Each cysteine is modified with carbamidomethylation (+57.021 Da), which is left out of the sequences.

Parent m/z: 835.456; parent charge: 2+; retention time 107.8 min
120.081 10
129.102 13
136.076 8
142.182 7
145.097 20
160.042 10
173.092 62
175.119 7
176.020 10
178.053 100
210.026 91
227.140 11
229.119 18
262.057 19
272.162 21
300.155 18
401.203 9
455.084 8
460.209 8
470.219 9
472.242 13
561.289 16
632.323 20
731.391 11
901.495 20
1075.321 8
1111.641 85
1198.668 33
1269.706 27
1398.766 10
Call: TAVEASPIGLVAGEEVK
ID confidence: high
Modified residues: none
Monoisotopic mass: 1668.8934 Da
From protein: SET domain-containing protein (LtaPh_2702200, A0A640KKV1)
Position in protein: 27-43
Organism: Leishmania tarentolae
Measured neutral mass: 1668.897 Da
Fragment ions:
  129.10 y1-H2O
  145.10 a2
  173.09 b2
  229.12 internal VE
  272.16 b3
  300.16 internal AVE
  401.20 b4
  472.24 b5
  561.29 y5
  632.32 y6
  731.39 y7
  901.50 y9
  1111.64 y11
  1198.67 y12
  1269.71 y13
  1398.77 y14

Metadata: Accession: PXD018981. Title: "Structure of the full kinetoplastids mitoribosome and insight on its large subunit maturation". Organisms in this study: Leishmania tarentolae and Trypanosoma cruzi cruzi. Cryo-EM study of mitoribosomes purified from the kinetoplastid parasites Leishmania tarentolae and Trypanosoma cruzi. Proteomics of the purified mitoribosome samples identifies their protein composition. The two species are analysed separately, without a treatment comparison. The digesting enzyme was trypsin. The instrument was Q Exactive, and the fragmentation method was HCD.